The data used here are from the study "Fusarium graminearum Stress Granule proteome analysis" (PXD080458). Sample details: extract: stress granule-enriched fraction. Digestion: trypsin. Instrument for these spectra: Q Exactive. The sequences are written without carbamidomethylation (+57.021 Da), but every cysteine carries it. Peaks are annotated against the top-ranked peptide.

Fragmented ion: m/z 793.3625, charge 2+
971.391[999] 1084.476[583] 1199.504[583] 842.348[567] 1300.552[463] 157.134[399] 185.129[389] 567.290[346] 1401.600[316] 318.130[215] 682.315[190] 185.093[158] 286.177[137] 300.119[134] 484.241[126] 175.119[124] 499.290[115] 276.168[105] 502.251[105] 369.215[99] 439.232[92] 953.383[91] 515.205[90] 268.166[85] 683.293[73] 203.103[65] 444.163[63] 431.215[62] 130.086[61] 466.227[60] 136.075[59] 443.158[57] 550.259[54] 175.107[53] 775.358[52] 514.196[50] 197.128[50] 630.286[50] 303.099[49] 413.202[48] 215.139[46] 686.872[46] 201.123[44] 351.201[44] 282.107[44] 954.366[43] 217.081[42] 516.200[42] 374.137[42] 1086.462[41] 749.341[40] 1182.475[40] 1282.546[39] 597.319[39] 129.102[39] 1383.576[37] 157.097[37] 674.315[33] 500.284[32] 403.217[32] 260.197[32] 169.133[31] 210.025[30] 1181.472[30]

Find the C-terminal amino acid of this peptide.
Residue: arginine (R).

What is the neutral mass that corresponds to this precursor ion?
Computed: 1584.710 Da. Method: (m/z − 1.00728) × 2.

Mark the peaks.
{"Y immonium": 136.075, "a2": 157.134, "int. TT-CO": 175.107, "y1": 175.119, "int. TT-H2O": 185.093, "b2": 185.129, "int. LT-H2O": 197.128, "int. TT": 203.103, "int. LT": 215.139, "int. TD": 217.081, "b3-H2O": 268.166, "y2": 276.168, "b3": 286.177, "int. TTD-H2O": 300.119, "int. TTD": 318.130, "b4-H2O": 369.215, "int. LTTD": 431.215, "y3": 439.232, "b5-H2O": 484.241, "b5": 502.251, "y4-NH3": 550.259, "y4": 567.290, "y5": 682.315, "y6": 842.348, "y7-H2O": 953.383, "y7-NH3": 954.366, "y7": 971.391, "y8": 1084.476, "y9-NH3": 1182.475, "y9": 1199.504, "y10-H2O": 1282.546, "y10": 1300.552, "y11-H2O": 1383.576, "y11": 1401.600}

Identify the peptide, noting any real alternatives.
#1 ALTTDIECDQYTR: 0.99

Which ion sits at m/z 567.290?
What appears at m/z 567.290 is y4, namely the last 4 residues (QYTR), charge 1+.

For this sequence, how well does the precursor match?
By calculation the m/z is 793.3618, which means an error of +0.9 ppm.

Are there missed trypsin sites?
No missed sites.

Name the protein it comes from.
Uncharacterized protein (MDCFG202_LOCUS184480, A0A9N8NJ63, Gibberella zeae), residues 38 to 50; it is shared, with other genes numbering 1.